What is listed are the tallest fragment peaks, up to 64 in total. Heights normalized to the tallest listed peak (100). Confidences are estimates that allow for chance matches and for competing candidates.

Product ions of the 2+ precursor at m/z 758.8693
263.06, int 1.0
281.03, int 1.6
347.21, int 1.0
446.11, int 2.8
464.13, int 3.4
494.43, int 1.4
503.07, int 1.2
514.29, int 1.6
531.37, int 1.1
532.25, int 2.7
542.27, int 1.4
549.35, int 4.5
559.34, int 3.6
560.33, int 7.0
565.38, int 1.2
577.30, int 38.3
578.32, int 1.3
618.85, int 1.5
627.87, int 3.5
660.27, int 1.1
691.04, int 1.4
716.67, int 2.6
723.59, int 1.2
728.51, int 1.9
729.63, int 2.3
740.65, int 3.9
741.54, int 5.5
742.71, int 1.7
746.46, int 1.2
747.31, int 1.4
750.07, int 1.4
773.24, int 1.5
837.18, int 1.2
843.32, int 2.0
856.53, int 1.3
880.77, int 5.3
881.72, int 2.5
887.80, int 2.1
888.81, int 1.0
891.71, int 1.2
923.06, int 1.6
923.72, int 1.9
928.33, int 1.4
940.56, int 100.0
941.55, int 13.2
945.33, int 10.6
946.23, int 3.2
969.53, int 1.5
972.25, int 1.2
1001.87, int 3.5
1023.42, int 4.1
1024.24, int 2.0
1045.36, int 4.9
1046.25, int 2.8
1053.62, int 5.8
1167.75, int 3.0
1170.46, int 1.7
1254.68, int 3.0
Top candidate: DFSNIPDYAFSLK
How sure: 99%
Other contenders: none close
Mods: none
Chemical formula: C71H101N15O22
Theoretical neutral mass: 1515.7246 Da
Explained intensity: 68%
Cleavages seen: 6 of 12
Residues the ladder does not order: D1-F2, P6-Y8, F10-K13
Fragment annotation: {"446.11": "b4-H2O+", "464.13": "b4+", "549.35": "a5+", "559.34": "b5-H2O+", "560.33": "b5-NH3+", "565.38": "y5+", "577.30": "b5+", "578.32": "b5+ M+1", "627.87": "y11++", "940.56": "y8+", "941.55": "y8+ M+1", "1023.42": "b9+", "1024.24": "b9+ M+1", "1053.62": "y9+", "1167.75": "y10+", "1254.68": "y11+"}

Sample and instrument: Experimental condition: run type: fraction series; organism: Methanosaeta and Candidatus Velamenicoccus archaeovorus (enrichment culture); material: cells; medium: methanogenic medium with limonene as carbon source; extract: 10 000 S pellet (10kS cells); fraction: gel slice 01. Digestion of the proteins employed trypsin. Spectra were recorded on LTQ Orbitrap Velos using CID fragmentation. Low-resolution MS/MS; allow 0.5 m/z on fragment masses.